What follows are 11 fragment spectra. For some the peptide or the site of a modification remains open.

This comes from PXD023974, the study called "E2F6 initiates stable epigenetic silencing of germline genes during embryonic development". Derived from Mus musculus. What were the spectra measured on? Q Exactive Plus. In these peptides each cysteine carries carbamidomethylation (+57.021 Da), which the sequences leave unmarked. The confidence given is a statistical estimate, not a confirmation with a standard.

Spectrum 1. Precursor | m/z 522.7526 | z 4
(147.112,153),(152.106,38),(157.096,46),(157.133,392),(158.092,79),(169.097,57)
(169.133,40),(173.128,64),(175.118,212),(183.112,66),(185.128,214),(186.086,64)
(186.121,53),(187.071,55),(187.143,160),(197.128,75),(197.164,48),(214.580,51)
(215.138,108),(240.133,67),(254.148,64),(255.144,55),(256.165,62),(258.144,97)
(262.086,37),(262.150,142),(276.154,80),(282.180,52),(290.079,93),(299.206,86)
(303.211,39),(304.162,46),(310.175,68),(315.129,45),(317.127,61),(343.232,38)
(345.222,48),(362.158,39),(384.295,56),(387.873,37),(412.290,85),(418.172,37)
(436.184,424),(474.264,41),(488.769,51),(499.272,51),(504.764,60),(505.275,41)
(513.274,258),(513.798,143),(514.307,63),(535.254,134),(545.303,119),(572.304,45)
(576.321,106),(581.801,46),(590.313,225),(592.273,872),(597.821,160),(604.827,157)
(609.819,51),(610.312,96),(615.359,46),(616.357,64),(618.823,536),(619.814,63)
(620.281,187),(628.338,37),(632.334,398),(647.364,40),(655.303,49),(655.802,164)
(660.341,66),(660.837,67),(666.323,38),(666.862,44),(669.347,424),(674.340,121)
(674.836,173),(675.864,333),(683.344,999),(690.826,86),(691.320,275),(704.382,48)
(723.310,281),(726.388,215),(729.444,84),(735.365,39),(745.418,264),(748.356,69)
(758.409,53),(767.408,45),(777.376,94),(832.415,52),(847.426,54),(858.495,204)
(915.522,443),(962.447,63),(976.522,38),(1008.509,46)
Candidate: QLRTERPSGPGGEMGVCEK
Reliability: secure, 99%
Precursor mass error: -3.6 ppm
Backbone bonds with an ion: 11 of 18
Precursor neutral mass: 2086.981 Da
Labelled peaks: y1 = 147.112 | y2 = 276.154 | y3 = 436.184 | y4 = 535.254 | y5 = 592.273 | y6 = 723.310 | y6++ = 362.158 | b5 = 628.338 | b6+++ = 262.150 | b9++ = 513.274 | b11++ = 590.313 | b12++ = 618.823 | b13++ = 683.344 | b15++ = 777.376 | y2-H2O = 258.144 | y3-H2O = 418.172 | b6-NH3 = 767.408 | b9-NH3 = 1008.509 | b9-NH3++ = 504.764 | b11-NH3++ = 581.801 | b12-H2O++ = 609.819 | b13-H2O++ = 674.340 | b13-NH3++ = 674.836 | b18-H2O++ = 962.447 | internal GVC = 317.127 | b9-NH3++ M+1 = 505.275

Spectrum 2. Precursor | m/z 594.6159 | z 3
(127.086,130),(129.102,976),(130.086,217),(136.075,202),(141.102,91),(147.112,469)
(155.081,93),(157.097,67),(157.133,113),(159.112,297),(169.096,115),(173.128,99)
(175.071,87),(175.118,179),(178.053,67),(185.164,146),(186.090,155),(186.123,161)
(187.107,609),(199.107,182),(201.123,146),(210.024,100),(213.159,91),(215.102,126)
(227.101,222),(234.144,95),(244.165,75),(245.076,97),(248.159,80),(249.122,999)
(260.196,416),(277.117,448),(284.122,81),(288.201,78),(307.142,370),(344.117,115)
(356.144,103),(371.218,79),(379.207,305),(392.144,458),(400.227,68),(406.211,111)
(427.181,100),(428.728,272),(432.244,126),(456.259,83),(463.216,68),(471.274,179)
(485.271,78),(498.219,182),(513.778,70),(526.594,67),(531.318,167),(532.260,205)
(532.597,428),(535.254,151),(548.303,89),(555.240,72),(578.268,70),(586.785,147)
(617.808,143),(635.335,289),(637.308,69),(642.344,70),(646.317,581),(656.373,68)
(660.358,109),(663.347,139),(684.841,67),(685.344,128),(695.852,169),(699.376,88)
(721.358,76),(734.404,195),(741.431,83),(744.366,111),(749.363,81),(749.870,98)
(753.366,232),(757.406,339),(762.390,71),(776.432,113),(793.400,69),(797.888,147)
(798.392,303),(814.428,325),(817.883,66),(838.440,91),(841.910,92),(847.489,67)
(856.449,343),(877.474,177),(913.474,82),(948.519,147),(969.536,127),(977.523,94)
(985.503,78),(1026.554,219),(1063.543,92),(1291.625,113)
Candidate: FEDVGGNDATLKEVCK
Reliability: secure, 99%
Precursor mass error: -2.4 ppm
Backbone bonds with an ion: 14 of 15
Precursor neutral mass: 1780.826 Da
Labelled peaks: y1 = 147.112 | y2 = 307.142 | y3 = 406.211 | y4 = 535.254 | y5 = 663.347 | y6 = 776.432 | y7 = 877.474 | y8 = 948.519 | y9 = 1063.543 | y11++ = 617.808 | y12 = 1291.625 | y12++ = 646.317 | y13++ = 695.852 | y14++ = 753.366 | y15++ = 817.883 | b2 = 277.117 | b3 = 392.144 | y1-H2O = 129.102 | y1-NH3 = 130.086 | y12-H2O++ = 637.308 | y14-H2O++ = 744.366 | a2 = 249.122 | internal GGND = 344.117

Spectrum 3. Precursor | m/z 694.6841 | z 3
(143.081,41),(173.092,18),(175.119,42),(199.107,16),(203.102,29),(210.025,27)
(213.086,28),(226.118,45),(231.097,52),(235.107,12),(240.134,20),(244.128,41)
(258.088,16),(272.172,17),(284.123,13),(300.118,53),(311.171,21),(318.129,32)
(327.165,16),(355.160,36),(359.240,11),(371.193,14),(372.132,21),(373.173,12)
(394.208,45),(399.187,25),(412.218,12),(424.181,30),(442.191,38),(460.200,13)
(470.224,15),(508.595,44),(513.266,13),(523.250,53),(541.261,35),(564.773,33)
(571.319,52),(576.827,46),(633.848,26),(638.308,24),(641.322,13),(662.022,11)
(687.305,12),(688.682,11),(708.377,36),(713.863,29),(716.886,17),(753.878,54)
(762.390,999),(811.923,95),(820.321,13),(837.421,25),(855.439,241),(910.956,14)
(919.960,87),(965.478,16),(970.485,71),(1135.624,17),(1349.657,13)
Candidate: AATESVPCNPSPLQGELRR
Reliability: secure, 99%
Precursor mass error: -0.9 ppm
Backbone bonds with an ion: 9 of 18
Precursor neutral mass: 2081.030 Da
Labelled peaks: y1 = 175.119 | y10++ = 576.827 | y11++ = 633.848 | y12++ = 713.863 | y13++ = 762.390 | y14++ = 811.923 | y15++ = 855.439 | y16++ = 919.960 | y17++ = 970.485 | b2 = 143.081 | b3 = 244.128 | b4 = 373.173 | b5 = 460.200 | y10-NH3 = 1135.624 | y13-NH3++ = 753.878 | y16-H2O++ = 910.956 | b3-H2O = 226.118 | b4-H2O = 355.160 | b5-H2O = 442.191 | b6-H2O = 541.261 | b7-H2O = 638.308 | parent-H2O+++ = 688.682 | internal AT = 173.092 | internal TE-CO = 203.102 | internal TE-H2O = 213.086 | internal TE = 231.097 | internal PC = 258.088 | internal TES-H2O = 300.118 | internal TES = 318.129 | internal PCN = 372.132

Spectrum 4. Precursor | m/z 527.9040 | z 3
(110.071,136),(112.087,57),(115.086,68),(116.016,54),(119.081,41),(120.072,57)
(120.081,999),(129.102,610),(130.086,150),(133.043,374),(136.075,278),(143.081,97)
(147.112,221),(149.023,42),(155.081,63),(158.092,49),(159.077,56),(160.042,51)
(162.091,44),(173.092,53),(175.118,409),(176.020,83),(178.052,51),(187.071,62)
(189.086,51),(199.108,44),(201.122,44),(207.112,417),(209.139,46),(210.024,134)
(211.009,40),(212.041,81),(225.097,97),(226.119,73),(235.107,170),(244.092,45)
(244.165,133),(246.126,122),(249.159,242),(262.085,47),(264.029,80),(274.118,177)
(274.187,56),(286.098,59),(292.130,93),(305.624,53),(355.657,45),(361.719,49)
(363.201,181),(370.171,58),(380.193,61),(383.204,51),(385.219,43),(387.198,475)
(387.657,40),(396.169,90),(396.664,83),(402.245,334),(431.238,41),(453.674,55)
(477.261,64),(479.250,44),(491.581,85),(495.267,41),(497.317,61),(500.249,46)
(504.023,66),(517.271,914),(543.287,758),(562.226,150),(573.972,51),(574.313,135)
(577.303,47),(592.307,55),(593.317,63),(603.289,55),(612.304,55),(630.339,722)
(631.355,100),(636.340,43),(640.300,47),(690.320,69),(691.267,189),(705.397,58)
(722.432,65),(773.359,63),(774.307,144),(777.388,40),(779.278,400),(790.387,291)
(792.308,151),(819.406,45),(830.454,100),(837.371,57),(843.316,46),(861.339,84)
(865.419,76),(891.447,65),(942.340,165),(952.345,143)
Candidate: KGNM(+15.99)DETCIDQVR
Reliability: secure, 99%
Precursor mass error: -1.3 ppm
Backbone bonds with an ion: 8 of 12
Precursor neutral mass: 1580.690 Da
Labelled peaks: y1 = 175.118 | y2 = 274.187 | y3 = 402.245 | y4 = 517.271 | y6 = 790.387 | b5 = 562.226 | b6 = 691.267 | b7 = 792.308 | b7++ = 396.664 | b8 = 952.345 | y1-NH3 = 158.092 | y3-NH3 = 385.219 | y4-NH3 = 500.249 | y6-NH3 = 773.359 | b4-CH4SO = 383.204 | b7-H2O = 774.307 | b7-H2O++ = 387.657 | imm(R-NH3) = 112.087 | imm(C(cam)) = 133.043

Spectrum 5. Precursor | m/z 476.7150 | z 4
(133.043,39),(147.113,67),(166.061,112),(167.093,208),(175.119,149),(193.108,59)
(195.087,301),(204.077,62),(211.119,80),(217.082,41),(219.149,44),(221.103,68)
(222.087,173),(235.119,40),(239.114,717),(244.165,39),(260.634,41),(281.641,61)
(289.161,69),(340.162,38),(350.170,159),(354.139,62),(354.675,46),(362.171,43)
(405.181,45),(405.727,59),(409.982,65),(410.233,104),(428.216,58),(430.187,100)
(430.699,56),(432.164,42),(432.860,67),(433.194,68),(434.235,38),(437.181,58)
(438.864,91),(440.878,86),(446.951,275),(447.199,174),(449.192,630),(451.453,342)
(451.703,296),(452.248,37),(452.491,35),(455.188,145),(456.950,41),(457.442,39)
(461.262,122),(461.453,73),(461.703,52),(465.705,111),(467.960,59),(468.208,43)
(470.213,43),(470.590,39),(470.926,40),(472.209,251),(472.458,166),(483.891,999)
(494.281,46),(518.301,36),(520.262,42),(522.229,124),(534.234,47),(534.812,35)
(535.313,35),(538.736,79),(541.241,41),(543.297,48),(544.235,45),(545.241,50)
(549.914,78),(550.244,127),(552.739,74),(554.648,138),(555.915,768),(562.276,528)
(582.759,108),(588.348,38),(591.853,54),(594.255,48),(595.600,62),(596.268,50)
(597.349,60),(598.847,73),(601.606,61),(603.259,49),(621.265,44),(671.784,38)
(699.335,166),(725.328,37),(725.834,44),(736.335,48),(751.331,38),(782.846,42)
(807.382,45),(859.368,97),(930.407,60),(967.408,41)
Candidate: THTDERPHACHLCNR
Reliability: secure, 99%
Precursor mass error: -0.9 ppm
Backbone bonds with an ion: 14 of 14
Precursor neutral mass: 1902.831 Da
Labelled peaks: y1 = 175.119 | y2 = 289.161 | y3 = 449.192 | y4 = 562.276 | y4++ = 281.641 | y5 = 699.335 | y5++ = 350.170 | y6 = 859.368 | y6++ = 430.187 | y7 = 930.407 | y7++ = 465.705 | y8++ = 534.234 | y9++ = 582.759 | y10+++ = 440.878 | y11++ = 725.328 | y11+++ = 483.891 | y12++ = 782.846 | y12+++ = 522.229 | y13+++ = 555.915 | y14+++ = 601.606 | y14++++ = 451.453 | b2 = 239.114 | b3 = 340.162 | b4 = 455.188 | b10++ = 603.259 | b11++ = 671.784 | y3-NH3 = 432.164 | b2-H2O = 221.103 | b4-H2O = 437.181 | b10-H2O++ = 594.255 | a2 = 211.119 | parent-H2O++++ = 472.209 | parent-NH3++++ = 472.458 | internal TD = 217.082 | internal PH = 235.119 | internal HTD = 354.139 | internal ERPH = 520.262 | imm(C(cam)) = 133.043 | y14++++ M+1 = 451.703 | y11++ M+1 = 725.834

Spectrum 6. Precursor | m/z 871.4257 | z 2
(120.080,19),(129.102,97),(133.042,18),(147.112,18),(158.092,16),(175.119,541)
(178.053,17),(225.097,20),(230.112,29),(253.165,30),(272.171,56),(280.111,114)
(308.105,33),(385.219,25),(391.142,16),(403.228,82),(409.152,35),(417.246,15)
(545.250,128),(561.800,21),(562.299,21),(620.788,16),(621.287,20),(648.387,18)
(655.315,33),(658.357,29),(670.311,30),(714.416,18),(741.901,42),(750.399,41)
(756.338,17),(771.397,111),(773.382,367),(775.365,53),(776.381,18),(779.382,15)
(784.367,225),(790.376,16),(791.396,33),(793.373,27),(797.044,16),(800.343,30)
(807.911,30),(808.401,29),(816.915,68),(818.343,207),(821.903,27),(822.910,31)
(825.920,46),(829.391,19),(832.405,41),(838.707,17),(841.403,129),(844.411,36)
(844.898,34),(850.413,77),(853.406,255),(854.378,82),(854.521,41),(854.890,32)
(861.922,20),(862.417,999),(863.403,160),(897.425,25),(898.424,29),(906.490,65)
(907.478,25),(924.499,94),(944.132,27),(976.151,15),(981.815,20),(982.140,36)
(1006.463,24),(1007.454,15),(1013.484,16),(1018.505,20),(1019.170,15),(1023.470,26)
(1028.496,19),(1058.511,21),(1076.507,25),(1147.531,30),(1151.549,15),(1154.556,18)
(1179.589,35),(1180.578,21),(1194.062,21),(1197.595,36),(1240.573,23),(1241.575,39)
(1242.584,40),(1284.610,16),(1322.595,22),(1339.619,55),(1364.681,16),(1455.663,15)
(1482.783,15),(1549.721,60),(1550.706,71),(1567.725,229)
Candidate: unassigned
Precursor neutral mass: 1740.837 Da

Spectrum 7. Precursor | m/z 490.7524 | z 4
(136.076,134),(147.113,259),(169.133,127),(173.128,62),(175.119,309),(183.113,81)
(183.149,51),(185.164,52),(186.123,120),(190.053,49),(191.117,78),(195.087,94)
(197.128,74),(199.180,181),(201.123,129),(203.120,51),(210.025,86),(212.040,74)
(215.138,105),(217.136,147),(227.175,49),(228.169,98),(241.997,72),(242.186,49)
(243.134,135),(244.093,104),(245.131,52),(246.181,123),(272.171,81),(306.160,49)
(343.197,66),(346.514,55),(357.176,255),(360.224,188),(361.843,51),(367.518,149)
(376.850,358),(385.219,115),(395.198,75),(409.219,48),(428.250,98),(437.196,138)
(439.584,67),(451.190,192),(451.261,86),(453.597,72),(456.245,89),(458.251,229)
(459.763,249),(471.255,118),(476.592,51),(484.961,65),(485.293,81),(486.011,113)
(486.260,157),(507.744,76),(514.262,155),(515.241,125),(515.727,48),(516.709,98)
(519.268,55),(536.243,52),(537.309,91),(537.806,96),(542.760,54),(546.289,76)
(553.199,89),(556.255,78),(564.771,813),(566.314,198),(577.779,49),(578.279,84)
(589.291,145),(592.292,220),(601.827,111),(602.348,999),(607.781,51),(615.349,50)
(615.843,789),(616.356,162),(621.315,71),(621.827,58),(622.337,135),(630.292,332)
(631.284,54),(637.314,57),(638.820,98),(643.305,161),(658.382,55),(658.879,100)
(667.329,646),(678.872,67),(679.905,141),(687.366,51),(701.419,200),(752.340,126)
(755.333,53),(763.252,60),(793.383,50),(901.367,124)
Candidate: VKAFDRHCNMVLENVK
Reliability: secure, 99%
Precursor mass error: -0.7 ppm
Backbone bonds with an ion: 8 of 15
Precursor neutral mass: 1958.980 Da
Labelled peaks: y1 = 147.113 | y2 = 246.181 | y3 = 360.224 | y5 = 602.348 | y6 = 701.419 | y14+++ = 578.279 | b2 = 228.169 | b8++ = 507.744 | b9++ = 564.771 | b9+++ = 376.850 | b10++ = 630.292 | y3-NH3 = 343.197 | y4-H2O = 471.255 | b9-NH3++ = 556.255 | internal LEN = 357.176 | internal VLEN = 456.245

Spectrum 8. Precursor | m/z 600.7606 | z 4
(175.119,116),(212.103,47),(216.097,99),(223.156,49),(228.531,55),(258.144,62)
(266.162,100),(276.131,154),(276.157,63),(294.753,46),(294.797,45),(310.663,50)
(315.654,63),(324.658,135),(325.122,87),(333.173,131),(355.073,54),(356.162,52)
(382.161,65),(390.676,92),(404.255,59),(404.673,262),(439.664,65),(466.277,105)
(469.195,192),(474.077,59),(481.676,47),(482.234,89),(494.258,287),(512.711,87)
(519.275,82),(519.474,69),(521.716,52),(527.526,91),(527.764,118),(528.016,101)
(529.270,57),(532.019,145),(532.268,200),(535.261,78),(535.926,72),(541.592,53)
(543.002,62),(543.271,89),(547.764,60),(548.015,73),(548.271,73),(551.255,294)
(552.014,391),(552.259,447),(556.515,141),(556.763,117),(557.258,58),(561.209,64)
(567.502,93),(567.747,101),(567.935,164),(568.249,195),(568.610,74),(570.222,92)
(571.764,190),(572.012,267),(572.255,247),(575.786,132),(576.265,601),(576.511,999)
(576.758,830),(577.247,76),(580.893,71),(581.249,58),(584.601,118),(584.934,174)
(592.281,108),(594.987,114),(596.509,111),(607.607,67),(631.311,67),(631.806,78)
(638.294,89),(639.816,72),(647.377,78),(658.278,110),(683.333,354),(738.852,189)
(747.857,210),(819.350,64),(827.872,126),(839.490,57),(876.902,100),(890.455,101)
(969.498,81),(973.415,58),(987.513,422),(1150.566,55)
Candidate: HKSES(+79.97)PCESQYPNEKDKEK
Reliability: probable, 85%
Not ruled out: HKS(+79.97)ESPCESQYPNEKDKEK [outside chance, 10%]
Precursor mass error: +1.3 ppm
Backbone bonds with an ion: 14 of 18
Precursor neutral mass: 2399.013 Da
Labelled peaks, taking the likeliest candidate: y2 = 276.157 | y3 = 404.255 | y4 = 519.275 | y5 = 647.377 | y7 = 890.455 | y8 = 987.513 | y8++ = 494.258 | y9 = 1150.566 | y9++ = 575.786 | y10++ = 639.816 | y11++ = 683.333 | y12++ = 747.857 | y13++ = 827.872 | y13+++ = 552.259 | y14+++ = 584.601 | b2 = 266.162 | b4 = 482.234 | b5++ = 325.122 | y2-H2O = 258.144 | y8-H2O = 969.498 | y10-NH3++ = 631.311 | y12-H2O++ = 738.852 | y13-NH3++ = 819.350 | b5-H3PO4 = 551.255 | b5-H3PO4++ = 276.131 | b6-H3PO4++ = 324.658 | b7-H3PO4++ = 404.673 | b8-H3PO4++ = 469.195 | b9-H3PO4++ = 512.711 | b11-H3PO4++ = 658.278 | parent-H3PO4++++ = 576.265 | parent-NH3++++ = 596.509 | internal PN = 212.103 | internal SQ = 216.097 | parent-H3PO4++++ M+1 = 576.511 | parent-H3PO4++++ M+2 = 576.758 | y14+++ M+1 = 584.934 | y10-NH3++ M+1 = 631.806

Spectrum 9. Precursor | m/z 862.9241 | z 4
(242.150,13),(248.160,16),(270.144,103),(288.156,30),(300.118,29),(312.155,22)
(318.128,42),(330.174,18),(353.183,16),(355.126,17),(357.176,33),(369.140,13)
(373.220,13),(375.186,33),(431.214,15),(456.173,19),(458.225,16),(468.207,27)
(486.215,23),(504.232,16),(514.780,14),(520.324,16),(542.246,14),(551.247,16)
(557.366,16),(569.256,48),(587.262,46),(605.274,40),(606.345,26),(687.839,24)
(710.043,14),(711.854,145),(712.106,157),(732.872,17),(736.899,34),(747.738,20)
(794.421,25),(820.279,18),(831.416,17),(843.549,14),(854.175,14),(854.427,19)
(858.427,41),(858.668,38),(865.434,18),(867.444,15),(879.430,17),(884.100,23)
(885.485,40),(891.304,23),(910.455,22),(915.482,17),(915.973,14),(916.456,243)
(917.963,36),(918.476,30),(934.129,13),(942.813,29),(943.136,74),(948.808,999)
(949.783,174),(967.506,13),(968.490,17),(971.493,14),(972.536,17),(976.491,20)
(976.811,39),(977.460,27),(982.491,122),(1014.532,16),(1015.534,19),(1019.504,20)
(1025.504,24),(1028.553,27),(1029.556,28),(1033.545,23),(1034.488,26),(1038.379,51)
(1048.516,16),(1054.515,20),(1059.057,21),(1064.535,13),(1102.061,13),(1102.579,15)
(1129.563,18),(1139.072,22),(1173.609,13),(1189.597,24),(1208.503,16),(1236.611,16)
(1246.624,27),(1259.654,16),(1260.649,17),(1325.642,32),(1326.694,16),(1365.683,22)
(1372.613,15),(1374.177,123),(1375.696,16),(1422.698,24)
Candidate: SSLSETPPGTNTCSSLNKDEEIICSIVRPTR
Reliability: secure, 99%
Precursor mass error: +1.8 ppm
Backbone bonds with an ion: 15 of 30
Precursor neutral mass: 3447.667 Da
Labelled peaks: y3 = 373.220 | y12++ = 736.899 | y13++ = 794.421 | y15++ = 915.482 | y17++ = 1015.534 | y18++ = 1059.057 | y19++ = 1139.072 | y20++ = 1189.597 | y21++ = 1246.624 | y21+++ = 831.416 | y23++ = 1325.642 | y23+++ = 884.100 | y24++ = 1374.177 | y24+++ = 916.456 | y25++ = 1422.698 | y25+++ = 948.808 | y26+++ = 982.491 | y27+++ = 1025.504 | y28+++ = 1054.515 | b3 = 288.156 | b4 = 375.186 | b5 = 504.232 | b6 = 605.274 | y24-NH3++ = 1365.683 | b3-H2O = 270.144 | b4-H2O = 357.176 | b5-H2O = 486.215 | b6-H2O = 587.262 | parent-NH3++++ = 858.668 | internal SET-H2O = 300.118 | internal SET = 318.128 | internal TPPG = 353.183 | internal LSET = 431.214 | y15++ M+1 = 915.973

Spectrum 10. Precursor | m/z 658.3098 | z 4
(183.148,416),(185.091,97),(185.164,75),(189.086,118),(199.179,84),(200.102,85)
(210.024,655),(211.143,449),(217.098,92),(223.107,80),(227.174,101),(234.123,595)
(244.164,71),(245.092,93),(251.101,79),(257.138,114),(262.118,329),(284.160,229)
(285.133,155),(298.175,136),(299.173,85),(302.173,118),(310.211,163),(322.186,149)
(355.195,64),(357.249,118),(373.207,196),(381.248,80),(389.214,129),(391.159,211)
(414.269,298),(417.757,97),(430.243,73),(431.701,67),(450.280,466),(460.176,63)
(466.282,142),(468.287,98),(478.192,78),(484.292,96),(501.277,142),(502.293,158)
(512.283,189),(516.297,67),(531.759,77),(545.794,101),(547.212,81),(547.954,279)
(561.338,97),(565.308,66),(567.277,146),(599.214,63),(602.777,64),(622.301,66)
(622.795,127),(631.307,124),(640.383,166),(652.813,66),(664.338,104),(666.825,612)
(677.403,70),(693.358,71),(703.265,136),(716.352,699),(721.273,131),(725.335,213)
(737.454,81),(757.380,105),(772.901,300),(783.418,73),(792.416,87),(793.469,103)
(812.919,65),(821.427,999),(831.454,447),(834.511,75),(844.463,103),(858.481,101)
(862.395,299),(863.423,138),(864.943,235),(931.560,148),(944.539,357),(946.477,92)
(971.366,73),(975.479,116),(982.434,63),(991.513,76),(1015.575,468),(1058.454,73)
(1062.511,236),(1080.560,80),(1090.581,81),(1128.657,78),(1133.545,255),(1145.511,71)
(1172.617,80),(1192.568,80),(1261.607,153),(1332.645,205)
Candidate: NFESSSSYSPLVAQASLHCDFRK
Reliability: secure, 99%
Precursor mass error: -4.9 ppm
Backbone bonds with an ion: 16 of 22
Precursor neutral mass: 2629.210 Da
Labelled peaks: y3 = 450.280 | y4 = 565.308 | y5 = 725.335 | y6 = 862.395 | y6++ = 431.701 | y7 = 975.479 | y8 = 1062.511 | y8++ = 531.759 | y9 = 1133.545 | y9++ = 567.277 | y10 = 1261.607 | y10++ = 631.307 | y11 = 1332.645 | y11++ = 666.825 | y13++ = 772.901 | y14++ = 821.427 | y14+++ = 547.954 | y15++ = 864.943 | y16++ = 946.477 | b2 = 262.118 | b3 = 391.159 | b4 = 478.192 | y10-H2O++ = 622.301 | y10-NH3++ = 622.795 | y14-NH3++ = 812.919 | b2-NH3 = 245.092 | b4-H2O = 460.176 | b5-H2O = 547.212 | b7-H2O = 721.273 | b9-H2O = 971.366 | a2 = 234.123 | internal PL-CO = 183.148 | internal SP = 185.091 | internal AQ = 200.102 | internal PL = 211.143 | internal SY-CO = 223.107 | internal SY = 251.101 | internal SPL = 298.175 | internal VAQ = 299.173 | internal PLV = 310.211 | internal PLVA = 381.248

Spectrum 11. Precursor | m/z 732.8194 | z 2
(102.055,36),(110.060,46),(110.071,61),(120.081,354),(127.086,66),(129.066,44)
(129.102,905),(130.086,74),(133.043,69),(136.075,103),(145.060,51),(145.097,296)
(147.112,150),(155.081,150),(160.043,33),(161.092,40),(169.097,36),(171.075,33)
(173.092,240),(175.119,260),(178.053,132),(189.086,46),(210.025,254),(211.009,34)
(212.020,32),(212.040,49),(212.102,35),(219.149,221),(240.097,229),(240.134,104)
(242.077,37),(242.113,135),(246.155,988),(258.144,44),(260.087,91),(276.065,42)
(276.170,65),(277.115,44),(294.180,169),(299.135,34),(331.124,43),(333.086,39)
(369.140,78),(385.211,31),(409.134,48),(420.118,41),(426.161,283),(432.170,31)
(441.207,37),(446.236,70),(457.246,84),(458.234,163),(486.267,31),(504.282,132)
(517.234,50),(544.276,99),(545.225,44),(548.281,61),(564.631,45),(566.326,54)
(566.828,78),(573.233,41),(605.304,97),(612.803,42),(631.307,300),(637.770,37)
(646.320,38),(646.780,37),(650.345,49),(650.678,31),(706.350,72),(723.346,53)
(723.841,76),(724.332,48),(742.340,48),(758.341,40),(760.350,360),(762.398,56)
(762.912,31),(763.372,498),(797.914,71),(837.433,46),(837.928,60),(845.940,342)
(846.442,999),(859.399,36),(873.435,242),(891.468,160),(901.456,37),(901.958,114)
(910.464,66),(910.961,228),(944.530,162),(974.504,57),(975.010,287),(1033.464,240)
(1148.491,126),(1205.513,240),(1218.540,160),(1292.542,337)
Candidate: ATSGDCLESSYFK
Reliability: secure, 99%
Precursor mass error: +0.3 ppm
Backbone bonds with an ion: 11 of 12
Precursor neutral mass: 1463.624 Da
Labelled peaks: y1 = 147.112 | y2 = 294.180 | y3 = 457.246 | y4 = 544.276 | y5 = 631.307 | y6 = 760.350 | y7 = 873.435 | y8 = 1033.464 | y8++ = 517.234 | y9 = 1148.491 | y10 = 1205.513 | y11 = 1292.542 | y11++ = 646.780 | b2 = 173.092 | b5 = 432.170 | y1-H2O = 129.102 | y1-NH3 = 130.086 | y2-H2O = 276.170 | y6-H2O = 742.340 | y11-H2O++ = 637.770 | b2-H2O = 155.081 | b3-H2O = 242.113 | b4-H2O = 299.135 | a2 = 145.097 | internal SGD-H2O = 242.077 | internal SGD = 260.087 | internal GDC = 333.086 | internal SGDC = 420.118 | imm(E) = 102.055 | imm(F) = 120.081 | imm(C(cam)) = 133.043 | imm(Y) = 136.075